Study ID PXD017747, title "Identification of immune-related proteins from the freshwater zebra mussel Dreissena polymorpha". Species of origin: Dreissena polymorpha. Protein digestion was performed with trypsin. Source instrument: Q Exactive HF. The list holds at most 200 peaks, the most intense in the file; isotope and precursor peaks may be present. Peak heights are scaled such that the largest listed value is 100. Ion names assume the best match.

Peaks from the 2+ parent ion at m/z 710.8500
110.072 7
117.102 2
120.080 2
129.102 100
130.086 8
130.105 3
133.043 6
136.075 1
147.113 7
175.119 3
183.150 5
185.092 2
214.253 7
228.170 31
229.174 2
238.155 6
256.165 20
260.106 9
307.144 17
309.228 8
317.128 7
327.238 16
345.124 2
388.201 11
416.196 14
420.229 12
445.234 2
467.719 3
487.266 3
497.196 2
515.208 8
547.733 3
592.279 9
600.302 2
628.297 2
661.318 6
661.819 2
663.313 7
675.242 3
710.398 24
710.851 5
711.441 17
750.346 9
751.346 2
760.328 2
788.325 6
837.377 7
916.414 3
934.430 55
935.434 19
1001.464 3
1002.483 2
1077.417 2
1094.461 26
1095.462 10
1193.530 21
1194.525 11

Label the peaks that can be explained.
mz,ion
147.113,y1+
307.144,y2+
420.229,y3+
592.279,y5+
663.313,y6+
750.346,y7+
837.377,y8+
934.430,y9+
467.719,y9++
1094.461,y10+
547.733,y10++
1193.530,y11+
661.318,y12++
228.170,b2+
327.238,b3+
487.266,b4+
1001.464,b10+
129.102,y1-H2O+
130.086,y1-NH3+
916.414,y9-H2O+
309.228,b3-H2O+
710.851,precursor++
185.092,int. PS
260.106,int. VC[+57.0215]
345.124,int. C[+57.0215]PS
388.201,int. KVC[+57.0215]
515.208,int. PSSAGD
133.043,imm(C(cam))
130.105,y1-H2O+ isotope
229.174,b2+ isotope
661.819,y12++ isotope
751.346,y7+ isotope
935.434,y9+ isotope
1095.462,y10+ isotope
1194.525,y11+ isotope

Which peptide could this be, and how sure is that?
{"VKVC[+57.0215]PSSAGDLC[+57.0215]K": "high, 99%"}

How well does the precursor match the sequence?
Error in ppm: +0.3 (calculated m/z 710.8498).

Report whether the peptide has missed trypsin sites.
Missed cleavage count: 1; located after K2.